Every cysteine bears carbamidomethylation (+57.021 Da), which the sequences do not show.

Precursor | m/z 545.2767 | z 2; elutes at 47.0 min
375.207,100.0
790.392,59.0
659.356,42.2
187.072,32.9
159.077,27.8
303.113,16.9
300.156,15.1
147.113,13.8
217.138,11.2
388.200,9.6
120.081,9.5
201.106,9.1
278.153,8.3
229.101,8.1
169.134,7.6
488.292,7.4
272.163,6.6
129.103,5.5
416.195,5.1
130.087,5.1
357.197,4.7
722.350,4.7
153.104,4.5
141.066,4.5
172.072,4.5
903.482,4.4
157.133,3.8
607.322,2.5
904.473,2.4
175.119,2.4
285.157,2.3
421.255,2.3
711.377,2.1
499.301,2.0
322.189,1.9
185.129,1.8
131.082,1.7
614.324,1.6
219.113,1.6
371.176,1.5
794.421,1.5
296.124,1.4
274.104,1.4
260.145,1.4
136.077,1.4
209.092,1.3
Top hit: DAIMGNIPMK 0.99
Mods: none | Molecular formula: C46H80N12O14S2 | Calculated mass: 1088.5358 Da | Error: +2.8 ppm | Matched intensity: 83% | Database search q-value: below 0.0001 | Source protein: 3-oxoacyl-[acyl-carrier-protein] reductase (fabG, Q57EQ9) | Location: 199-208 | Taxon: Brucella abortus | Precursor neutral mass: 1088.539 Da | Order taken from the database: D1-A2, G5-N6
Matched peaks:
375.207	y3
790.392	y7
659.356	y6
187.072	b2
159.077	a2
303.113	internal-MGN
300.156	b3
147.113	y1
201.106	internal-PM-28
278.153	y2
229.101	internal-PM
488.292	y4
272.163	a3
129.103	y1-18
416.195	internal-IMGN
130.087	y1-17
357.197	y3-18
172.072	internal-GN
903.482	y8
157.133	internal-AI-28
285.157	internal-GNI
185.129	internal-AI
260.145	y2-18

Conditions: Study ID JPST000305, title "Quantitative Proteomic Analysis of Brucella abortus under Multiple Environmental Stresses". Sample from Brucella abortus. The sample: strain: 104-M; material: cells. Digested with trypsin. MS used: Q Exactive.